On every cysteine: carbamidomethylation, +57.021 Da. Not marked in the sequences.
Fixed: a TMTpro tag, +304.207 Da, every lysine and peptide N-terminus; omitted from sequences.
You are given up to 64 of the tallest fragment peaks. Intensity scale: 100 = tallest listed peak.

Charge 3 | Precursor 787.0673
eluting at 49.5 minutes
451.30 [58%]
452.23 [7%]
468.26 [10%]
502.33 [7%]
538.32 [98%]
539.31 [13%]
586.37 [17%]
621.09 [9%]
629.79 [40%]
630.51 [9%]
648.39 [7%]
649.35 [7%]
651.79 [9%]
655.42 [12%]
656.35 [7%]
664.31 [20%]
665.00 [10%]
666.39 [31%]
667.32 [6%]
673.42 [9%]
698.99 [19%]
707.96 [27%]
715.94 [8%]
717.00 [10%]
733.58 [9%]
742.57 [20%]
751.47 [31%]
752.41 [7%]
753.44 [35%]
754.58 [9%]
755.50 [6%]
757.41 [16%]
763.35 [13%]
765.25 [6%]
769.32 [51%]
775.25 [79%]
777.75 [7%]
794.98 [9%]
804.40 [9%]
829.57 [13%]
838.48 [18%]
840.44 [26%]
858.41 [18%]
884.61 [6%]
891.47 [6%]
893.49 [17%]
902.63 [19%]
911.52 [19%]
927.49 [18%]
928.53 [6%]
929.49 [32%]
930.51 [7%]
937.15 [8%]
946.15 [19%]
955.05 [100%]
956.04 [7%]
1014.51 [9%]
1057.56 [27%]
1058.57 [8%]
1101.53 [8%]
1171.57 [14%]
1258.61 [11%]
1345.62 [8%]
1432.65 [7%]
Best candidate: YSTTTAQNSSSSSSQSK [firm]
Elemental formula: C84[13C]14H161N23[15N]4O39
Bond coverage: 15 of 16
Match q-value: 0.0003
Fragment matches:
451.30 → y1
452.23 → y1 13C
468.26 → b1
538.32 → y2
539.31 → y2 13C
629.79 → b9²⁺
648.39 → y3-H2O
649.35 → y3-NH3
651.79 → y10²⁺
656.35 → b3
664.31 → b10-H2O²⁺
666.39 → y3
667.32 → y3 13C
673.42 → b10²⁺
707.96 → b11-H2O²⁺
715.94 → y11²⁺
717.00 → b11²⁺
751.47 → y12²⁺
753.44 → y4
754.58 → y4 13C
757.41 → b4
794.98 → b13-H2O²⁺
838.48 → b14-H2O²⁺
840.44 → y5
858.41 → b5
902.63 → b15-H2O²⁺ or y15²⁺
911.52 → b6-H2O or b15²⁺
927.49 → y6
928.53 → y6 13C
929.49 → b6
930.51 → b6 13C
946.15 → b16-H2O²⁺ or y16²⁺
955.05 → b16²⁺
1014.51 → y7
1057.56 → b7
1058.57 → b7 13C
1101.53 → y8
1171.57 → b8
1258.61 → b9
1345.62 → b10
1432.65 → b11

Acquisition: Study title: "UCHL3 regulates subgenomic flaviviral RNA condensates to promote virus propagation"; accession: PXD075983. organism=Homo sapiens. Biotin-labelled proteins captured on streptavidin magnetic beads, eluted by boiling, digested, TMT labelled, peptides fractionated; LC-MS/MS on Q Exactive Orbitrap. Recorded for this sample: strain: HEK293; material: streptavidin pulldown of cell lysate; extract: biotinylated proteins (BASU proximity labelling, streptavidin enrichment); mixed conditions: ZIKV sfRNA-BoxB or control RNA motif, Zika virus or mock infection. The digestion used trypsin. Fragmentation was carried out by CID, with Q Exactive HF as the instrument. Expect fragment mass errors of up to 0.5 m/z.